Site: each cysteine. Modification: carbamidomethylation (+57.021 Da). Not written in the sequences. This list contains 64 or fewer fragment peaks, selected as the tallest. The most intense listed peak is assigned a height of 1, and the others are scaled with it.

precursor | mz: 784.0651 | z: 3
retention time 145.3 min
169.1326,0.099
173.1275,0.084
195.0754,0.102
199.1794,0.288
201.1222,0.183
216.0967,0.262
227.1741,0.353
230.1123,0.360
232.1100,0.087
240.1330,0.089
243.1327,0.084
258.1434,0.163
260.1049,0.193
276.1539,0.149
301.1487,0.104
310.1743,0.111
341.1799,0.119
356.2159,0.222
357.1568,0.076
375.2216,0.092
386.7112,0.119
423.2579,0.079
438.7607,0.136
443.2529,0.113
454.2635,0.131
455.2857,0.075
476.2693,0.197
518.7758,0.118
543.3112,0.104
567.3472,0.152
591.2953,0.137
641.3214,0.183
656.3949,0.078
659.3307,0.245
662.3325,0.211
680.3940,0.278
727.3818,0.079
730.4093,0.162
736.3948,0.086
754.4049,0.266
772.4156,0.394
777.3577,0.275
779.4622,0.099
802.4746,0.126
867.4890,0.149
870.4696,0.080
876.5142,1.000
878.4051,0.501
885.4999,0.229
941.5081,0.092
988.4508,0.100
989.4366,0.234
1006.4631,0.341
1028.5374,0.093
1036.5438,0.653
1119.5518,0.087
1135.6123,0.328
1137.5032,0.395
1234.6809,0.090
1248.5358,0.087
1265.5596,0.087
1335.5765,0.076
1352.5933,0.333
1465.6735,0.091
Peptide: TQASSLALLISQMQTDADTVEK
Confidence in the match: 99%
Next best: none close
Formula: C98H168N26O38S | Precursor error: +0.0 ppm | Cleavages seen: 16 of 21 | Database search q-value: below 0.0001 | From protein: Envoplakin a (evpla, A0A671YGU6) | Position in protein: 19-40 | Organism: Sparus aurata | Residues the ladder does not order: T1-Q2, S4-A7, E21-K22
Peak annotations: 276.15: y2, 375.22: y3, 476.27: y4, 591.30: y5, 662.33: y6, 777.36: y7, 878.41: y8, 1006.46: y9, 1137.50: y10, 1265.56: y11, 1352.59: y12, 1465.67: y13, 230.11: b2, 301.15: b3, 659.33: b7, 772.42: b8, 885.50: b9, 258.14: y2-18, 988.45: y9-18, 989.44: y9-17, 1248.54: y11-17, 1335.58: y12-17, 641.32: b7-18, 754.40: b8-18, 867.49: b9-18, 173.13: internal SL-28, 199.18: internal LL-28, 201.12: internal SL, 216.10: internal SQ, 227.17: internal LL, 232.11: internal QM-28, 260.10: internal QM

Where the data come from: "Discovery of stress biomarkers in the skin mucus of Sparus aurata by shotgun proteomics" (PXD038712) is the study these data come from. The sample was taken from Sparus aurata. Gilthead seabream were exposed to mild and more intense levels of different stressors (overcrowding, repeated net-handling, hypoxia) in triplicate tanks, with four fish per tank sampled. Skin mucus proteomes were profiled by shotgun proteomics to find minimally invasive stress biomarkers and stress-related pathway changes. Recorded for this sample: material: skin mucus; treatment: hypoxia. Proteolytic enzyme: trypsin. The measurements were made on Q Exactive.